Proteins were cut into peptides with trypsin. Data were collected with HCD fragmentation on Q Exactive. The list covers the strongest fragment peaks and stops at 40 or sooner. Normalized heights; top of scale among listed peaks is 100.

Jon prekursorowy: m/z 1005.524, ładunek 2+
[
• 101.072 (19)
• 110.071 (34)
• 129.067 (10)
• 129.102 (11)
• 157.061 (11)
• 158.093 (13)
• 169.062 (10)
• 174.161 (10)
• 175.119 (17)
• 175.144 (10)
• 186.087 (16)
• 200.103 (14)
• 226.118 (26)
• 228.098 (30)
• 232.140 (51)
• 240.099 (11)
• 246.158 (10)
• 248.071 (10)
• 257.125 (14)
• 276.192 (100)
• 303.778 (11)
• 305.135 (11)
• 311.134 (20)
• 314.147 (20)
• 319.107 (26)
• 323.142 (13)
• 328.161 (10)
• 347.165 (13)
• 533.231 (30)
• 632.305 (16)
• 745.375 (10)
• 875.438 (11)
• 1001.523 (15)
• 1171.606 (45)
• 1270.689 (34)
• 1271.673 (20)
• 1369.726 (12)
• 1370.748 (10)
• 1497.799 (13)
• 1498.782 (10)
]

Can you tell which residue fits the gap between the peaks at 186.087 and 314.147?
A gap of 128.060 fits glutamine (Q), residue mass 128.059.

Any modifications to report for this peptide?
The answer is yes: deamidation on N17.

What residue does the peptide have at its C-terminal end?
Arginine, i.e. R.

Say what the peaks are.
175.119  y1+
232.140  y2+
347.165  y3+
533.231  y5+
632.305  y6+
745.375  y7+
1171.606  y11+
1270.689  y12+
1369.726  y13+
1497.799  y14+
186.087  b2+
314.147  b3+
169.062  b2-NH3+
158.093  a2+
328.161  int(QQA)
101.072  Q immonium

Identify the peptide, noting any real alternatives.
GQQAQQVVGIQQLVGEN(deam)GR, probability 99%

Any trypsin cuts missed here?
Zero missed sites.

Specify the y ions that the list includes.
y1, y2, y3, y5, y6, y7, y11, y12, y13 and y14.

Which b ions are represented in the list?
b2 and b3.

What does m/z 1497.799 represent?
m/z: 1497.799 | Ion: y14+ | Description: the last 14 residues (QVVGIQQLVGENGR), charge 1+